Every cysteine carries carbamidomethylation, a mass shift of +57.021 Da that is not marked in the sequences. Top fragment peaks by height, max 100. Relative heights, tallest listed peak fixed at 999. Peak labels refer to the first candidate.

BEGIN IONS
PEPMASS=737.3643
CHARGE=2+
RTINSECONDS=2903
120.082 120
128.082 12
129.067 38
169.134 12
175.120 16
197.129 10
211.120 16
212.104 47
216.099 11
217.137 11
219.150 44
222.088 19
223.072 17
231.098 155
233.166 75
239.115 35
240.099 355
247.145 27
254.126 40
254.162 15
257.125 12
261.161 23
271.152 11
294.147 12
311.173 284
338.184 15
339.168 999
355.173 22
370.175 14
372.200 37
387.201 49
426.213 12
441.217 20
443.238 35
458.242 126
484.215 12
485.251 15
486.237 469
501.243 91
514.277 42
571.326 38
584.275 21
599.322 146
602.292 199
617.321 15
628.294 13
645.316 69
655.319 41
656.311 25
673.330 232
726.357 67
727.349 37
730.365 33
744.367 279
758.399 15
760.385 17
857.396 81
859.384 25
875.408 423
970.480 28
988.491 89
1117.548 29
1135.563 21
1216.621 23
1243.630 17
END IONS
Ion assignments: {"y2": 231.098, "y3": 387.201, "y4": 501.243, "y5": 602.292, "y6": 673.330, "y7": 744.367, "y8": 875.408, "y9": 988.491, "y10": 1135.563, "b2": 240.099, "b3": 339.168, "b4": 486.237, "b5": 599.322, "b6": 730.365, "b11": 1243.630, "y3-NH3": 370.175, "y4-NH3": 484.215, "y5-H2O": 584.275, "y6-H2O": 655.319, "y7-H2O": 726.357, "y8-H2O": 857.396, "y9-H2O": 970.480, "y10-H2O": 1117.548, "y11-H2O": 1216.621, "b2-H2O": 222.088, "b2-NH3": 223.072, "a2": 212.104, "a3": 311.173, "a4": 458.242, "a5": 571.326, "int TN": 216.099, "int VF-CO": 219.150, "int FI-CO": 233.166, "int VF": 247.145, "int RP": 254.162, "int FI": 261.161, "int NR": 271.152, "int TNR": 372.200, "int ATNR": 443.238, "Imm-F": 120.082}
Call: (pyro)-QQVFIMAATNRPD
Chance of being right: 0.99
Other candidates: none found
Mods: cyclisation to pyroglutamate on the N-terminus
Chemical formula: C64H100N18O20S
Calculated mass: 1472.7082 Da
Matched intensity: 90%
Protein match: Nuclear valosin-containing protein-like (NVL, O15381)
Species: Homo sapiens
Order not shown by the fragments: Q1-Q2, P12-D13

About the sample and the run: The origin of the sample is Homo sapiens. Fragmentation was done with HCD.